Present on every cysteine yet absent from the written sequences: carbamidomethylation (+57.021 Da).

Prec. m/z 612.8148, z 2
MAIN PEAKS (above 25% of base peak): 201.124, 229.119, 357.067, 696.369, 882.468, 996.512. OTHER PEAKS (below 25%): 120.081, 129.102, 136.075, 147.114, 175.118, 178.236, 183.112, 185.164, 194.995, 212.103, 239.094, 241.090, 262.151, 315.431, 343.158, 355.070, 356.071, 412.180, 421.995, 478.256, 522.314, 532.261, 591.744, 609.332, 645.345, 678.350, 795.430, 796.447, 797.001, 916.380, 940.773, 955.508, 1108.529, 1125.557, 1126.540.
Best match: VENSVSSFLSR - very strong
Mods: none; Elemental formula: C52H85N15O19; Intensity explained: 64%; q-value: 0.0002; Measured neutral mass: 1223.615 Da; Order taken from the database: S7-L9
Annotated peaks:
m/z 120.081: imm. F
m/z 175.118: y1+
m/z 201.124: a2+
m/z 229.119: b2+
m/z 262.151: y2+
m/z 343.158: b3+
m/z 412.180: b4-H2O+
m/z 609.332: y5+
m/z 678.350: y6-H2O+
m/z 696.369: y6+
m/z 795.430: y7+
m/z 882.468: y8+
m/z 996.512: y9+
m/z 1108.529: y10-NH3+
m/z 1125.557: y10+

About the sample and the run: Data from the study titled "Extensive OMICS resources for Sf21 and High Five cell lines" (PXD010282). The study covers Spodoptera frugiperda and Trichoplusia ni. Digest: trypsin. Fragment m/z values are singly charged equivalents where a charge could be assigned, and as recorded otherwise.